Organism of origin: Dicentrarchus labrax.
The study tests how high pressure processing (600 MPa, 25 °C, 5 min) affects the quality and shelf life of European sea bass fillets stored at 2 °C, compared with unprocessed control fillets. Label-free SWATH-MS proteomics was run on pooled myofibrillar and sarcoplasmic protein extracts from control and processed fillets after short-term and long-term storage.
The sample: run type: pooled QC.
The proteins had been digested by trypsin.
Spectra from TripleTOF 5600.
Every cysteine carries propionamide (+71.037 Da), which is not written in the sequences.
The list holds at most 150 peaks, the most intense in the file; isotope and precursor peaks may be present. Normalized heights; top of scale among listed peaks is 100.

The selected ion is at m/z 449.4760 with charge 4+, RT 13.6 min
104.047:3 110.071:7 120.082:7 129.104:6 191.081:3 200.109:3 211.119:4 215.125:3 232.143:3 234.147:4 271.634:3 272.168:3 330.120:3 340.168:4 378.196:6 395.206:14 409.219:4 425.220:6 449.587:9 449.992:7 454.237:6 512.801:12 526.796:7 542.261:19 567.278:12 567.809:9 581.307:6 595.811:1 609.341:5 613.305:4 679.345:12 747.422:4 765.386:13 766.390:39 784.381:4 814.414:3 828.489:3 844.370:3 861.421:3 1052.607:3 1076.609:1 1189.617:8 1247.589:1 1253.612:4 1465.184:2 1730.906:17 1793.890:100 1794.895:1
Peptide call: ARPEYM[Oxidation]RPVHFYGR (strong, 90%)
Precursor mass error: -1.9 ppm
Share of listed intensity explained: 21%
Measured neutral mass: 1793.875 Da
Residues the ladder does not order: A1-R2, P3-E4, Y5-V9, G13-R14
Ions assigned: 232.143 is y2 +GR | 395.206 is y3 +Y | 542.261 is y4 +F | 271.634 is y4 2+ | 340.168 is y5 2+ +H | 784.381 is y12 2+ | 454.237 is b4 | 1253.612 is b10 | 211.119 is b2-NH3 | 1189.617 is b10-CH4SO | 110.071 is immonium H | 120.082 is immonium F